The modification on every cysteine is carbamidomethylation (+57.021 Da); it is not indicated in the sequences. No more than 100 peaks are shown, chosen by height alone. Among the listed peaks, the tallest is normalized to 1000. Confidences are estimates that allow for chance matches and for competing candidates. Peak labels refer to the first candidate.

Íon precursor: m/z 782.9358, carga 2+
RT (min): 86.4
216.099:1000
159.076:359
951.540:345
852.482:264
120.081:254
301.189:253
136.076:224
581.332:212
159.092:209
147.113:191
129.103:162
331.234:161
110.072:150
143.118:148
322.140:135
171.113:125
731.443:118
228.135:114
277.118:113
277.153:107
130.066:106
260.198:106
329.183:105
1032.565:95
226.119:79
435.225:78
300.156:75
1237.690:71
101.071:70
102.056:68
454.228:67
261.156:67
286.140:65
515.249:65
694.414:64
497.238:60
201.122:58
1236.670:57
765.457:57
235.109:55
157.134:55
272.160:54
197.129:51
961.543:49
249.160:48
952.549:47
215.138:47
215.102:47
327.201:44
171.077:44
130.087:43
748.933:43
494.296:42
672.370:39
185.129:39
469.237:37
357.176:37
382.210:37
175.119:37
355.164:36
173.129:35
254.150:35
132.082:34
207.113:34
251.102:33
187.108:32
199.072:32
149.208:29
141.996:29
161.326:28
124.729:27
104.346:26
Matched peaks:
147.11,y_1 +K
260.20,y_2 +L
331.23,y_3 +A
494.30,y_4 +Y
581.33,y_5 +S
694.41,y_6 +L
765.46,y_7 +A
852.48,y_8 +S
951.54,y_9 +V
1236.67,y_12 +ADV
159.08,b_2 +TG
216.10,b_3 +G
329.18,b_4 +L
515.25,b_6 +AD
129.10,y_1-H2O
130.09,y_1-NH3
382.21,b_5-H2O
497.24,b_6-H2O
301.19,a_4
143.12,int. GL-CO
157.13,int. LA-CO
171.11,int. GL
173.13,int. LS-CO
185.13,int. LA
187.11,int. VS
201.12,int. LS
207.11,int. YA-CO
215.10,int. DV
228.14,int. GGL
235.11,int. YA
251.10,int. SY
254.15,int. SAL-H2O
272.16,int. SAL
286.14,int. ADV
300.16,int. LAD
322.14,int. SYA
357.18,int. GLAD
435.23,int. ALSY
136.08,Imm-Y
952.55,y_9 isotope
Proposed sequence: TGGLADVVSALSYALK
Confidence in the match: secure
Also possible: none
Modifications: none | Monoisotopic mass: 1563.8508 Da | Precursor error: +4.0 ppm | Bond coverage: 13 of 15 | Protein match: Glycogen synthase (glgA, A0AA87TE03) | Position in protein: 16-31 | Residues the ladder does not order: T1-G2, A5-D6

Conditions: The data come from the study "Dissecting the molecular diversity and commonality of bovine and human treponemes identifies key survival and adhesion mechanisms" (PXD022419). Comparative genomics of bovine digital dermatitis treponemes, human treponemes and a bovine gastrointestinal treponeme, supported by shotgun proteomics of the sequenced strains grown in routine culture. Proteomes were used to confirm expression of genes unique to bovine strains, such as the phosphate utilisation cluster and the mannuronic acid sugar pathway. Cleavage enzyme: trypsin. The instrument used was Q Exactive.